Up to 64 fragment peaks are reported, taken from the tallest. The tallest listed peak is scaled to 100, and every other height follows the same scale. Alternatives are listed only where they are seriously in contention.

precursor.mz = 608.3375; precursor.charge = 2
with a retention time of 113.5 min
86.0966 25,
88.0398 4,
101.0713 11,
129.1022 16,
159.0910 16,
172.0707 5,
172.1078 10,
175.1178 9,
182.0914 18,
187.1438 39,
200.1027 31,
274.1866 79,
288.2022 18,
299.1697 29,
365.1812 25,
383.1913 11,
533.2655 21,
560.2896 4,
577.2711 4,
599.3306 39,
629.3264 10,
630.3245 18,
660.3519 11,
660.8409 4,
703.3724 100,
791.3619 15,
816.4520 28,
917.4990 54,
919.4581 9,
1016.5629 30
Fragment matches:
- L/I immonium, 86.0966
- D immonium, 88.0398
- a1, 101.0713
- a2, 172.1078
- y1, 175.1178
- b2-H2O, 182.0914
- b2, 200.1027
- y2, 274.1866
- b3, 299.1697
- b4-NH3, 383.1913
- y5, 533.2655
- parent-H2O++, 599.3306
- y6-NH3, 629.3264
- y7, 703.3724
- y8, 816.4520
- y9, 917.4990
- y10, 1016.5629
Sequence: QAVTLGLGSDVR [99%]
Chemical formula: C51H90N16O18 | Calculated monoisotopic mass: 1214.6619 Da | Bonds covered: 7 of 11 | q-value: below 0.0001 | From protein: DNA-binding response regulator (PP_1635, Q88MD8) | Position in protein: 21-32 | Neutral mass: 1214.660 Da | Residues the ladder does not order: Q1-A2, G6-L7, G8-D10

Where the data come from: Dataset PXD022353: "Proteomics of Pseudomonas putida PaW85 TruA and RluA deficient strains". The sample under study is from Pseudomonas putida KT2440. The study asks how loss of the tRNA pseudouridine synthases TruA or RluA changes the proteome of Pseudomonas putida, in relation to an elevated mutation frequency. Wild-type, truA deletion and rluA deletion strains were grown in three independent cultures each to mid-log phase and compared by label-free whole-cell proteomics. Experimental condition: strain: PaW85 (KT2440 isogenic); material: whole cells; genotype: rluA deletion; medium: M9 glucose + casamino acids; time: mid-log phase. The proteins had been digested by trypsin. Spectrometer: LTQ Orbitrap XL.